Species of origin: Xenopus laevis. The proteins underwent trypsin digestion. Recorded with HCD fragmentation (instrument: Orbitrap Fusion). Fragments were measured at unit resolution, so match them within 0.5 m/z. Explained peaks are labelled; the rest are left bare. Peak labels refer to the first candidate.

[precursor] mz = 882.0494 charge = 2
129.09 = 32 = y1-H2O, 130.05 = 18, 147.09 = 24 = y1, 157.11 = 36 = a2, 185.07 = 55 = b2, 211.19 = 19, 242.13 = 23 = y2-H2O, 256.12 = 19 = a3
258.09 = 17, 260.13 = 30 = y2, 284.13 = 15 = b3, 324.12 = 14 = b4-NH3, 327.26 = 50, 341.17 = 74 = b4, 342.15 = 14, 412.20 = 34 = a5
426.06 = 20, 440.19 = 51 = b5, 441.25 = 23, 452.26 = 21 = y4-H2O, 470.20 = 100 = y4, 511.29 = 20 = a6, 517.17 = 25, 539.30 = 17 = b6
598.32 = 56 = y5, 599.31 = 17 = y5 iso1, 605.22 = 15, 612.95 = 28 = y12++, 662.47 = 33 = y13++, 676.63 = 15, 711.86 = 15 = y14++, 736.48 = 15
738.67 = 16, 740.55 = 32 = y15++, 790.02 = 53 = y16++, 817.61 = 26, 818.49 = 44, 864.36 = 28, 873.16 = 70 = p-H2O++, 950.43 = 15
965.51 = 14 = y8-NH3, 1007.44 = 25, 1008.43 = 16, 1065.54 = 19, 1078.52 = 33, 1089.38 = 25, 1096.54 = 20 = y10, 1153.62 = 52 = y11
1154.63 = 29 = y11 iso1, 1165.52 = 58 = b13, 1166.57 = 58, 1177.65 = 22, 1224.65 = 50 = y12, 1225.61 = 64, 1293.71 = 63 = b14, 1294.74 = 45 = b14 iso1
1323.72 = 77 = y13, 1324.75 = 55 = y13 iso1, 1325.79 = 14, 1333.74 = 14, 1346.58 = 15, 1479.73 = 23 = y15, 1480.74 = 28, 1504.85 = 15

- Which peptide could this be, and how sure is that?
  AIVGVVAGGGRIDKPILK - 99%

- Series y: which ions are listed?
  y1, y2, y4, y5, y10, y11, y12, y13, y14, y15 and y16.

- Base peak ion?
  The peak at m/z 470.20 is assigned to y4, which represents the last 4 residues (PILK), charge 1+.

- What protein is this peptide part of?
  Large ribosomal subunit protein uL2 (rpl8, P41116), residues 164 to 181 (other genes whose proteins hold it: 1).

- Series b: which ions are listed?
  b2, b3, b4, b5, b6, b13 and b14.